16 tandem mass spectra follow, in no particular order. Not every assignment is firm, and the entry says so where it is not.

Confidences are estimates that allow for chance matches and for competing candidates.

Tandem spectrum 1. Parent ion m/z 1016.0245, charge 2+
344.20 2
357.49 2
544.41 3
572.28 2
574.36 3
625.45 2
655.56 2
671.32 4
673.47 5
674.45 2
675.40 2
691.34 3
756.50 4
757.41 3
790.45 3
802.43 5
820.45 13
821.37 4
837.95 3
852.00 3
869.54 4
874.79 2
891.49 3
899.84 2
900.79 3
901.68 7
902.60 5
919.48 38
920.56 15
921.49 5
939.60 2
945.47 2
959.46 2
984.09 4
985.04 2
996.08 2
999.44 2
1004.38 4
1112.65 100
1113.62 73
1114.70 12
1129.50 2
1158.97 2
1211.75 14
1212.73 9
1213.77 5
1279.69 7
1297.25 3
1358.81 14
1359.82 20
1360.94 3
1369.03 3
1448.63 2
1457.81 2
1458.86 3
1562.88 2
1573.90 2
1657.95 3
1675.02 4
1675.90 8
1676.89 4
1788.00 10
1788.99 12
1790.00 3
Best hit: VMVEDVM[Oxidation]VPDSTEILLPK, probability 0.90
Marked peaks:
| m/z | ion |
|---|---|
| 1112.65 | y10 |
| 1211.75 | y11 |
| 1358.81 | y12 |
| 1457.81 | y13 |
| 574.36 | b5 |
| 673.47 | b6 |
| 820.45 | b7 |
| 919.48 | b8 |
| 1448.63 | b13 |
| 1675.02 | b15 |
| 1788.00 | b16 |
| 802.43 | b7-H2O |
| 891.49 | a8 |
| 674.45 | b6 13C |
| 821.37 | b7 13C |
| 920.56 | b8 13C |
| 1113.62 | y10 13C |
| 1212.73 | y11 13C |
| 1788.99 | b16 13C |

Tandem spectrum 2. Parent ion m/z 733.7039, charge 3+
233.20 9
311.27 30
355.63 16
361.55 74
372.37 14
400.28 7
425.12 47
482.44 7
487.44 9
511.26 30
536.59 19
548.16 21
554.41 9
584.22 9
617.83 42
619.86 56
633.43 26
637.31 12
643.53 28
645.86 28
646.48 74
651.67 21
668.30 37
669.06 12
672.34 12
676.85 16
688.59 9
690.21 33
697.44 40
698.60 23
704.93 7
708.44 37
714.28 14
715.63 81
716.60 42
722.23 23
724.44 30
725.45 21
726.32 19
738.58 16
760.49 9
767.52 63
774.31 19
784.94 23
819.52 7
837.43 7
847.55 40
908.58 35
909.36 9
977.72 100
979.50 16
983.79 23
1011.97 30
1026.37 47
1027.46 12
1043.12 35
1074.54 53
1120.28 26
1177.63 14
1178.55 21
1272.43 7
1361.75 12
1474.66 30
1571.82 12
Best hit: not identified

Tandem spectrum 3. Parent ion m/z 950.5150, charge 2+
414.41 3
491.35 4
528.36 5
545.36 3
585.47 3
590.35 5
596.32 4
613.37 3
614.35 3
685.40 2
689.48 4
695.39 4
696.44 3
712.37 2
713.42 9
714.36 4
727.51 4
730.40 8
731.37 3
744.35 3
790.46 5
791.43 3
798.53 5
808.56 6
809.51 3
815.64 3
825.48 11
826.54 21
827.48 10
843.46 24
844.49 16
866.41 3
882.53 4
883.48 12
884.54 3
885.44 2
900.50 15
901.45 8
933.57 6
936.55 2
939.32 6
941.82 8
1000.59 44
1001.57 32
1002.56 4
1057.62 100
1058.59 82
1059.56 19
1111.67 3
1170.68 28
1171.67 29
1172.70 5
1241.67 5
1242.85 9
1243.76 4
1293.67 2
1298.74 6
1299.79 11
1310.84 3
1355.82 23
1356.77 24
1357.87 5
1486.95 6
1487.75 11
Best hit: not identified

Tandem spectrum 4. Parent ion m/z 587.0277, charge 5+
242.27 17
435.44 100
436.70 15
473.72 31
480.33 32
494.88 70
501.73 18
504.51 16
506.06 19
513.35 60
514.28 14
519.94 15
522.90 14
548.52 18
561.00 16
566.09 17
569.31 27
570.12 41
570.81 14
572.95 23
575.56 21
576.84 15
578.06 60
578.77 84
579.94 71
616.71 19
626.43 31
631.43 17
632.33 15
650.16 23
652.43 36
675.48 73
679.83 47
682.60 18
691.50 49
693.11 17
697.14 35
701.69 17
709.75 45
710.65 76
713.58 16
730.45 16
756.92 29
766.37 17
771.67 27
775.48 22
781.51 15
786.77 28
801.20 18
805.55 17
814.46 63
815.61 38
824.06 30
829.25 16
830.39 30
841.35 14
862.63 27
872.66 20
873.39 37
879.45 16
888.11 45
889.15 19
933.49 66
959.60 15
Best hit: unassigned

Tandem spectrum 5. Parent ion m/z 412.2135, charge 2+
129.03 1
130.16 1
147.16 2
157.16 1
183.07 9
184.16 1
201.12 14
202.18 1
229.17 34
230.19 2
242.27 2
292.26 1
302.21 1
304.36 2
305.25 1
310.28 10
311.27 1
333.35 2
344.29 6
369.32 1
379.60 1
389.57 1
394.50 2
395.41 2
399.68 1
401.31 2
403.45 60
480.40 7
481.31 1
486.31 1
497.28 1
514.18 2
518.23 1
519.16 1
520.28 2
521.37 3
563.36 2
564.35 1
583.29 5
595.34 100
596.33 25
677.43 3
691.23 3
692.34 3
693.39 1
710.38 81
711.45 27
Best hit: IDDAVYK, probability 0.75; alternatively anything else, probability 0.25
Marked peaks:
| m/z | ion |
|---|---|
| 147.16 | y1 |
| 310.28 | y2 |
| 480.40 | y4 |
| 595.34 | y5 |
| 710.38 | y6 |
| 229.17 | b2 |
| 344.29 | b3 |
| 514.18 | b5 |
| 677.43 | b6 |
| 201.12 | a2 |
| 403.45 | precursor-H2O++ |
| 481.31 | y4 13C |
| 596.33 | y5 13C |
| 711.45 | y6 13C |

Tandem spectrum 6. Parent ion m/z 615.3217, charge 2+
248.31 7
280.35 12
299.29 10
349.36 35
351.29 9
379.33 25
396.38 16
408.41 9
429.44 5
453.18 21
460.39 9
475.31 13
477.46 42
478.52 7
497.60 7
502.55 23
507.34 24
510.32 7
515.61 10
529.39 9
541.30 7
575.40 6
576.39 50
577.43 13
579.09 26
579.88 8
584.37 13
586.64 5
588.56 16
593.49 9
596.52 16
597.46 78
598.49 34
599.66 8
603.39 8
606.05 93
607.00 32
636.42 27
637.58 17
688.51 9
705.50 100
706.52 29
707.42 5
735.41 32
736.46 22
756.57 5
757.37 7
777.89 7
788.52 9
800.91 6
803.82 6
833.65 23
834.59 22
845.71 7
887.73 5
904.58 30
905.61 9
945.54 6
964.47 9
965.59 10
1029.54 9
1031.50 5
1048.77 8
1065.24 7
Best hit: EPVAQEVQTTK, probability 0.99
Marked peaks:
| m/z | ion |
|---|---|
| 248.31 | y2 |
| 349.36 | y3 |
| 477.46 | y4 |
| 576.39 | y5 |
| 705.50 | y6 |
| 833.65 | y7 |
| 904.58 | y8 |
| 453.18 | y8++ |
| 502.55 | y9++ |
| 460.39 | y4-NH3 |
| 688.51 | y6-NH3 |
| 379.33 | b4-H2O |
| 507.34 | b5-H2O |
| 636.42 | b6-H2O |
| 735.41 | b7-H2O |
| 964.47 | b9-H2O |
| 965.59 | b9-NH3 |
| 606.05 | precursor-H2O++ |
| 478.52 | y4 13C |
| 577.43 | y5 13C |
| 706.52 | y6 13C |
| 905.61 | y8 13C |

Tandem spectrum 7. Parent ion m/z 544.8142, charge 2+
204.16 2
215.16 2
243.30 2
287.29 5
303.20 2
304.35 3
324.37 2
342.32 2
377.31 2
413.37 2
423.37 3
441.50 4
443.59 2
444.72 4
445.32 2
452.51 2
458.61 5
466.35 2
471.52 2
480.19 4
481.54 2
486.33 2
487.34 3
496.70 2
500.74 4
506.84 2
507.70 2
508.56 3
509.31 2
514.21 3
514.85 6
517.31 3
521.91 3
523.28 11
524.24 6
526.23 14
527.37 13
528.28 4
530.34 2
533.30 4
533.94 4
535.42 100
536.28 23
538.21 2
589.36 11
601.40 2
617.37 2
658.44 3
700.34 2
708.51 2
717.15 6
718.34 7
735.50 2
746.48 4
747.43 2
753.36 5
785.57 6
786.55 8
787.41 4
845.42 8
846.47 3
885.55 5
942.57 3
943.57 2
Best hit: FRPSGIQVGK, probability 0.70; alternatively anything else, probability 0.30
Marked peaks:
| m/z | ion |
|---|---|
| 204.16 | y2 |
| 303.20 | y3 |
| 785.57 | y8 |
| 304.35 | b2 |
| 658.44 | b6 |
| 786.55 | b7 |
| 885.55 | b8 |
| 942.57 | b9 |
| 413.37 | y4-H2O |
| 287.29 | b2-NH3 |
| 535.42 | precursor-H2O++ |
| 787.41 | b7 13C |
| 943.57 | b9 13C |

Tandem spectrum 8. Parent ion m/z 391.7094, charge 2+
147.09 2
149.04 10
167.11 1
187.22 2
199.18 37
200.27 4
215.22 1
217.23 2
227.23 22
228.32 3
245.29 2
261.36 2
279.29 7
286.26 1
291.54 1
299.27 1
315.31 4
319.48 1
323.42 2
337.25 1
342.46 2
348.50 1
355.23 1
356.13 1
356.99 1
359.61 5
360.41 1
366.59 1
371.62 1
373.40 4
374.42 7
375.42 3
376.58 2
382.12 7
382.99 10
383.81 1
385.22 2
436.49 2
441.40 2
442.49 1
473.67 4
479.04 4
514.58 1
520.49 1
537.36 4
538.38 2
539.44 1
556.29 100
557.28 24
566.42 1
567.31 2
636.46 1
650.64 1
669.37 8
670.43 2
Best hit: no reliable match

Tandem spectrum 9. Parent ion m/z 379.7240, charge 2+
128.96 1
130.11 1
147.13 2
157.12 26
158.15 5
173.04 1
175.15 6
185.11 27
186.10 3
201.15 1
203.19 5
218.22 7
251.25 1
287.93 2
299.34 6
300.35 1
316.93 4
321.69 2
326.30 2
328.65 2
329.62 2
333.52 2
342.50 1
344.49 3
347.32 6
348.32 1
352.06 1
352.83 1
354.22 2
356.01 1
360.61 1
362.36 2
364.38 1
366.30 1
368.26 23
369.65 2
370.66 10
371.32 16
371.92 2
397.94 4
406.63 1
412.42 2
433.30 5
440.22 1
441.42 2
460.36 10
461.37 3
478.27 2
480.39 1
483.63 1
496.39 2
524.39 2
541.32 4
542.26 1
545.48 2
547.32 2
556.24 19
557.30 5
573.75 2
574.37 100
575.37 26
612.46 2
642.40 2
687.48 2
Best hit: ALNLEAK, probability 0.90
Marked peaks:
| m/z | ion |
|---|---|
| 218.22 | y2 |
| 347.32 | y3 |
| 460.36 | y4 |
| 574.37 | y5 |
| 287.93 | y5++ |
| 344.49 | y6++ |
| 185.11 | b2 |
| 299.34 | b3 |
| 412.42 | b4 |
| 541.32 | b5 |
| 612.46 | b6 |
| 556.24 | y5-H2O |
| 157.12 | a2 |
| 370.66 | precursor-H2O++ |
| 461.37 | y4 13C |
| 542.26 | b5 13C |
| 575.37 | y5 13C |

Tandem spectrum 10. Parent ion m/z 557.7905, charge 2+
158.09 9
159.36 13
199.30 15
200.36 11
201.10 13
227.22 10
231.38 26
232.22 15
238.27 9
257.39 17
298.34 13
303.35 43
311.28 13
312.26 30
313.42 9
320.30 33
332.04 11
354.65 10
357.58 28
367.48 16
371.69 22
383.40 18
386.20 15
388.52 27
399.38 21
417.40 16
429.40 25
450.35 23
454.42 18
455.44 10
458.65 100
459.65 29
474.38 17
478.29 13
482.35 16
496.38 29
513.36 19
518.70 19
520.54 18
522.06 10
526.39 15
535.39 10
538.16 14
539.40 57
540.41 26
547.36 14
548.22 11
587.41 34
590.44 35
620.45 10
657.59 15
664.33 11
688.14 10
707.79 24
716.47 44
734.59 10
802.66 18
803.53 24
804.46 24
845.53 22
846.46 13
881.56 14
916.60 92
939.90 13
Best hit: no reliable match

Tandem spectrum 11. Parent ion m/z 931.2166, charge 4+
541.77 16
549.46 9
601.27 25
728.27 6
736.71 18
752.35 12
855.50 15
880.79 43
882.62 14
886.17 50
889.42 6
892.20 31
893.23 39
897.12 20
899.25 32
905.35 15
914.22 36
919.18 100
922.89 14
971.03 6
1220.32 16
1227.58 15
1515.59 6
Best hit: none found

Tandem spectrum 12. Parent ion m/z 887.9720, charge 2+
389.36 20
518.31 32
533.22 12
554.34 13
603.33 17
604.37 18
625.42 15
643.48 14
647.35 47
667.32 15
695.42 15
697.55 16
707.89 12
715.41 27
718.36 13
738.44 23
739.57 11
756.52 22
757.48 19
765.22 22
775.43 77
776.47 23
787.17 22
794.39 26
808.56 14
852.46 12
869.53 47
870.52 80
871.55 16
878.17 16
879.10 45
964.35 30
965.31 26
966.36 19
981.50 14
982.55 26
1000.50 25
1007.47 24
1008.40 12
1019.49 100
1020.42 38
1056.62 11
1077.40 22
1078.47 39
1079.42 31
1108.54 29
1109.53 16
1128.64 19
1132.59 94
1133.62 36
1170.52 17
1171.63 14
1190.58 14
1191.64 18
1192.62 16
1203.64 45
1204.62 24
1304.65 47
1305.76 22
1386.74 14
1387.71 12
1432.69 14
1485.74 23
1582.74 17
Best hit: unidentified

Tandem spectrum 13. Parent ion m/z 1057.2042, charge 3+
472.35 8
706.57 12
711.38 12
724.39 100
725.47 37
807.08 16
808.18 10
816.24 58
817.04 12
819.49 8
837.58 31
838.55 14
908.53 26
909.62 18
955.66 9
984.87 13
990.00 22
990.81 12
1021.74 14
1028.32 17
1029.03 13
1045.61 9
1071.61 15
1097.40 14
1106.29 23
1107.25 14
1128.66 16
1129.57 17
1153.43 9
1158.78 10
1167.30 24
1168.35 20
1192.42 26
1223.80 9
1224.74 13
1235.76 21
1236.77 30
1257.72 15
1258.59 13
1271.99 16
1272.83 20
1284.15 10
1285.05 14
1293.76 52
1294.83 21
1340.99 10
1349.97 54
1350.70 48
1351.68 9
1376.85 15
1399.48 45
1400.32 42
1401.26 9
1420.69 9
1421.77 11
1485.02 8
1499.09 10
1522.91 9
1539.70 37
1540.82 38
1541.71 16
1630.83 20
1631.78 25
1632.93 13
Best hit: unassigned

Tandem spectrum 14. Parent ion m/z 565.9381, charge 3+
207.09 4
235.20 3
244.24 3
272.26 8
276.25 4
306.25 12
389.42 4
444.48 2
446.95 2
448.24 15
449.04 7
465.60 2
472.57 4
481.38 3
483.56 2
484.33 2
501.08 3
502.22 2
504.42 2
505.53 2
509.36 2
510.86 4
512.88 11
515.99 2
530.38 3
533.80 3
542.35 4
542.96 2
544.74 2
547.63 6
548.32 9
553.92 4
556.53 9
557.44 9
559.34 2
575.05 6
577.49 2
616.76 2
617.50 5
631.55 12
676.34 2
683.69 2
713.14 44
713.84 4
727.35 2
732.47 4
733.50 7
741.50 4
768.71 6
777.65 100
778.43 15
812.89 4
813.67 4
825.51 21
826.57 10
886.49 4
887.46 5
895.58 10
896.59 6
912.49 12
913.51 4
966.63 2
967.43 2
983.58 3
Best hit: no reliable match

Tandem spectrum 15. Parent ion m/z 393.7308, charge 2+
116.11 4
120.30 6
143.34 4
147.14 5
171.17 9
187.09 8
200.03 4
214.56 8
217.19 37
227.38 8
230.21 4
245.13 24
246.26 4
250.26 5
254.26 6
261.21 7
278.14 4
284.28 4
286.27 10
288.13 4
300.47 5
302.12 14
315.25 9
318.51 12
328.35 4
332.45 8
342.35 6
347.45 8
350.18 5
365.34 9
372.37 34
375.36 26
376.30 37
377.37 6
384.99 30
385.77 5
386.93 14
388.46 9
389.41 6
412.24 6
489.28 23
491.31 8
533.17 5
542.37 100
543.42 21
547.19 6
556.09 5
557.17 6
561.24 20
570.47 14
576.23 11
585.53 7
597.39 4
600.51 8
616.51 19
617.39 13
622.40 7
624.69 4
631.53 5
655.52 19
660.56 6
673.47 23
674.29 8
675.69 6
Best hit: MLGIGPAK, probability 0.80; alternatively anything else, probability 0.20
Marked peaks:
| m/z | ion |
|---|---|
| 147.14 | y1 |
| 315.25 | y3 |
| 372.37 | y4 |
| 542.37 | y6 |
| 655.52 | y7 |
| 245.13 | b2 |
| 302.12 | b3 |
| 284.28 | b3-H2O |
| 622.40 | b7-H2O |
| 217.19 | a2 |
| 384.99 | precursor-H2O++ |
| 543.42 | y6 13C |

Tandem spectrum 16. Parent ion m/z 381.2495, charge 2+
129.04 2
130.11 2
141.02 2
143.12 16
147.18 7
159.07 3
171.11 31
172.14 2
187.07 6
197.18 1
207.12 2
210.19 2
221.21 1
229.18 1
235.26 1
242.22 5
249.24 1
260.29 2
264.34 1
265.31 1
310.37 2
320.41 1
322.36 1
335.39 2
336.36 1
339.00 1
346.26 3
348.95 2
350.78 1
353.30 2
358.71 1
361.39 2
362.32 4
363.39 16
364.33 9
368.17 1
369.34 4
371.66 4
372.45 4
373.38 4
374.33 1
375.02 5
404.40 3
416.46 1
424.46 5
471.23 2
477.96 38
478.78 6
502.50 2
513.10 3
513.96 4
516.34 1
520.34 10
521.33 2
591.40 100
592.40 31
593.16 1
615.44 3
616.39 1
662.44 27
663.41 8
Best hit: VAAFILK, probability 0.90
Marked peaks:
| m/z | ion |
|---|---|
| 147.18 | y1 |
| 520.34 | y4 |
| 591.40 | y5 |
| 662.44 | y6 |
| 171.11 | b2 |
| 615.44 | b6 |
| 130.11 | y1-NH3 |
| 143.12 | a2 |
| 372.45 | precursor-H2O++ |
| 521.33 | y4 13C |
| 592.40 | y5 13C |
| 616.39 | b6 13C |
| 663.41 | y6 13C |

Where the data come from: Species in the dataset: Bathymodiolus thermophilus and Bathymodiolus azoricus. The sample: material: gill tissue. Digestion enzyme: trypsin. Fragments were measured at unit resolution, so match them within 0.5 m/z.